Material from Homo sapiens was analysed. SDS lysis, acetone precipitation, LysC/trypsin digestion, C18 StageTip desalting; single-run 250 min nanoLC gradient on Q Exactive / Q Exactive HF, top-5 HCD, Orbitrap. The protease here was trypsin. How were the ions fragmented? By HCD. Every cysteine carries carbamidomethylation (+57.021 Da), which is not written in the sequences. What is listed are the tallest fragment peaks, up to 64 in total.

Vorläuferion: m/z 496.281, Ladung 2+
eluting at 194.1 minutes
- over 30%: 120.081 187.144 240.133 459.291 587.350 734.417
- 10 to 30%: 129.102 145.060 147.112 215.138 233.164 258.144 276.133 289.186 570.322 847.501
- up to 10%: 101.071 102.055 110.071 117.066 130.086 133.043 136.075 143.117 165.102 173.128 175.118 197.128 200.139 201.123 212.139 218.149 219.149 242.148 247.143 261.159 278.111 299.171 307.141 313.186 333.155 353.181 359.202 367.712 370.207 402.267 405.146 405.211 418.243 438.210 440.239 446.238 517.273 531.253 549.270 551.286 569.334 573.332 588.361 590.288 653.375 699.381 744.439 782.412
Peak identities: 147.112 is y1 +K; 218.149 is y2 +A; 289.186 is y3 +A; 402.267 is y4 +I; 459.291 is y5 +G; 587.350 is y6 +Q; 734.417 is y7 +F; 367.712 is y7^2; 847.501 is y8 +I; 145.060 is b1 +[+43.0058]-T; 258.144 is b2 +I; 405.211 is b3 +F; 590.288 is b5 +QG; 129.102 is y1-H2O; 130.086 is y1-NH3; 200.139 is y2-H2O; 201.123 is y2-NH3; 570.322 is y6-NH3; 359.202 is y7-NH3^2; 240.133 is b2-H2O; 117.066 is a1; 233.164 is internal-IF-CO; 242.148 is internal-GIA; 261.159 is internal-IF; 276.133 is internal-FQ; 299.171 is internal-QGI; 313.186 is internal-GIAA; 333.155 is internal-FQG; 370.207 is internal-QGIA; 446.238 is internal-IFQG; 101.071 is Imm-Q; 120.081 is Imm-F
Best match: [+43.0058]-TIFQGIAAK
Assignment confidence: 99%
Mods: carbamylation on the N-terminus; Chemical formula: C45H74N12O13; Theoretical neutral mass: 990.5498 Da; Share of listed intensity explained: 72%; Backbone bonds with an ion: 8 of 8; Observed mass: 990.547 Da; Order not fixed by the main ion series: none